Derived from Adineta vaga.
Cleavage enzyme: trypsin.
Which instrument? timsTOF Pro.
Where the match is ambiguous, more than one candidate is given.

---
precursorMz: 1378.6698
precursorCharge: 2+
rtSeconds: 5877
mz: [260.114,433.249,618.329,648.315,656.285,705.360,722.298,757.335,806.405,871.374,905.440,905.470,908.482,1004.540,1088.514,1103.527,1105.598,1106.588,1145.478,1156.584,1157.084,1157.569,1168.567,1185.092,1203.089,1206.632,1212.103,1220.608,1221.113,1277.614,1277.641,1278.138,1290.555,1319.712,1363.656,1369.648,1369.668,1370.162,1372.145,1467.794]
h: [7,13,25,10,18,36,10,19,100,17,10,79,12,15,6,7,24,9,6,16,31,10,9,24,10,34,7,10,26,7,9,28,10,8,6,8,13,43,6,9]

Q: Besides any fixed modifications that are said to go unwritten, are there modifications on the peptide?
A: No, none.

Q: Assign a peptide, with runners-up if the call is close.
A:
* MANAGPNTNGSQFFITTVVTSWLDGK	0.99

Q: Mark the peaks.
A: 618.33 = y5; 656.29 = b7; 705.36 = y6; 757.34 = b8; 806.41 = y7; 871.37 = b9; 905.47 = y8; 1004.54 = y9; 1105.60 = y10; 1156.58 = y21²⁺; 1157.08 = y21²⁺ isotope; 1185.09 = y22²⁺; 1206.63 = y11; 1212.10 = y23-NH3²⁺; 1220.61 = y23²⁺; 1221.11 = y23²⁺ isotope; 1277.64 = y24²⁺; 1290.56 = b13; 1319.71 = y12; 1369.67 = precursor-H2O²⁺; 1370.16 = precursor-NH3²⁺

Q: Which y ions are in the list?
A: y5, y6, y7, y8, y9, y10, y11, y12, y21, y22, y23 and y24.

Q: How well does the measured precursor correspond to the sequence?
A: Compared with the calculated m/z (1378.6711), the error amounts to -0.9 ppm.

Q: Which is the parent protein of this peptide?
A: Peptidyl-prolyl cis-trans isomerase (EDS130_LOCUS31718, A0A815F735, Adineta ricciae), residues 100 to 125 (other genes whose proteins hold it: 3).